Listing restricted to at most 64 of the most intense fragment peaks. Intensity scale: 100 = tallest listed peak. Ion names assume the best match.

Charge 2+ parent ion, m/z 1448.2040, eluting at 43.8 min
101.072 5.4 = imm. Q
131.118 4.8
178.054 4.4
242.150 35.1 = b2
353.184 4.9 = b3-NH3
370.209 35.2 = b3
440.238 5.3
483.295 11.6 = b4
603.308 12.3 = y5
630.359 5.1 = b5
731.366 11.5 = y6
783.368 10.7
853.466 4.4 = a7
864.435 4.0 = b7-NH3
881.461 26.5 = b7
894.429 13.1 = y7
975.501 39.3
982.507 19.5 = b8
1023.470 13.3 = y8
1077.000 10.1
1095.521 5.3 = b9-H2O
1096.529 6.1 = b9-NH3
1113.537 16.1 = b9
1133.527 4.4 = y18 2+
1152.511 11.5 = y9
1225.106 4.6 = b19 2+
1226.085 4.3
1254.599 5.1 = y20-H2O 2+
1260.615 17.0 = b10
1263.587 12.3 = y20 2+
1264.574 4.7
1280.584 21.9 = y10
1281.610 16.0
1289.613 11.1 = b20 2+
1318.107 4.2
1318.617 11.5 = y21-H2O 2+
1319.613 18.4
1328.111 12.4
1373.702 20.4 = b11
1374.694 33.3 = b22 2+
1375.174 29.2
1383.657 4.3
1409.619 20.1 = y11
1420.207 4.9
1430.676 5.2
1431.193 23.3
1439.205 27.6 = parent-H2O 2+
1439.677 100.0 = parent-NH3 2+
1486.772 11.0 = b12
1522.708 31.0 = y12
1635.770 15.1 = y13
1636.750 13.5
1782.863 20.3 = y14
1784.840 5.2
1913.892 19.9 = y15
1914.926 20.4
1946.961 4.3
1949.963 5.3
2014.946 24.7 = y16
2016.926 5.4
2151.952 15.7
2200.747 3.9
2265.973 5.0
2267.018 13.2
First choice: LQQLFNHTMFILEQEEYQREGIE (confidence 0.99)
Mods: none | Theoretical neutral mass: 2894.3909 Da | Precursor mass error: +0.9 ppm

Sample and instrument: The sample analysed here came from Homo sapiens. Experimental condition: strain: HUVEC; material: endothelial cell lysate immunoprecipitate; treatment: VEGF; time: 60 min; method: nanoLC-MS/MS Q Exactive, label-free DDA. Ion dissociation was performed by HCD.